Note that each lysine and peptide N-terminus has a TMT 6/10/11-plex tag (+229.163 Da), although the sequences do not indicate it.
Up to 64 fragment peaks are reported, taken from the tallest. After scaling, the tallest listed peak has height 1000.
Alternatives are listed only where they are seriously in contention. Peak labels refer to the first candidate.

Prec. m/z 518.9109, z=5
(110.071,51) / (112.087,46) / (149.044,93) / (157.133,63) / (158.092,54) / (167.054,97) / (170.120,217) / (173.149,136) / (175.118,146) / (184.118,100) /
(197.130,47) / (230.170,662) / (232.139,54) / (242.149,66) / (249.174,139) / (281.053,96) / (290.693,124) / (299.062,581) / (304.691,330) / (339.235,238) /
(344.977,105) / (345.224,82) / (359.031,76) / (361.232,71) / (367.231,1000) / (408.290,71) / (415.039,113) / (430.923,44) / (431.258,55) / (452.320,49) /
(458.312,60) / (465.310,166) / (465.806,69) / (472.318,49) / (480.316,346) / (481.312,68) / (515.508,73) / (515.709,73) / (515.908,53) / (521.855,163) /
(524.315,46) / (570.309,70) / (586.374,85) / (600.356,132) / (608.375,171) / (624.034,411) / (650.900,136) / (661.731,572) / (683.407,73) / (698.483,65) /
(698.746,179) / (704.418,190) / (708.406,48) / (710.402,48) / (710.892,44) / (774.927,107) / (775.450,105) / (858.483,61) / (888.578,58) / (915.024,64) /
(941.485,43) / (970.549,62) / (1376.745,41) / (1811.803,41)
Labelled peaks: 110.071 imm H; 112.087 imm R-NH3; 158.092 y1-NH3; 175.118 y1; 184.118 b1++; 230.170 cleaved tag; 232.139 y2; 242.149 internal-LQ; 304.691 b3++; 339.235 a1; 345.224 y3; 361.232 b4++; 367.231 b1; 408.290 y5++; 430.923 b9+++; 431.258 b9+++ M+1; 452.320 a2; 458.312 y4; 465.310 y6++; 480.316 b2; 515.508 precursor-NH3^5; 515.709 precursor-NH3^5 M+1; 515.908 precursor-NH3^5 M+2; 521.855 y7++; 586.374 y8++; 600.356 y13+++; 608.375 b3; 624.034 y14+++; 650.900 y9++; 661.731 y15+++; 698.483 internal-LNKL; 704.418 y16+++; 708.406 y10++; 710.402 b10++; 774.927 b11++
Candidate peptides:
#1 HLQLAIRNDEELNKLLGR, 99%
Molecular formula: C108[13C]8H198N32[15N]2O32 | Precursor error: +2.3 ppm | Share of listed intensity explained: 67% | Precursor neutral mass: 2589.518 Da | Residues whose order the peaks leave open: I6-N8

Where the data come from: The study's record names Homo sapiens and Rattus norvegicus. The digesting enzyme was Arg-C. Run on Orbitrap Fusion Lumos, fragmented with HCD.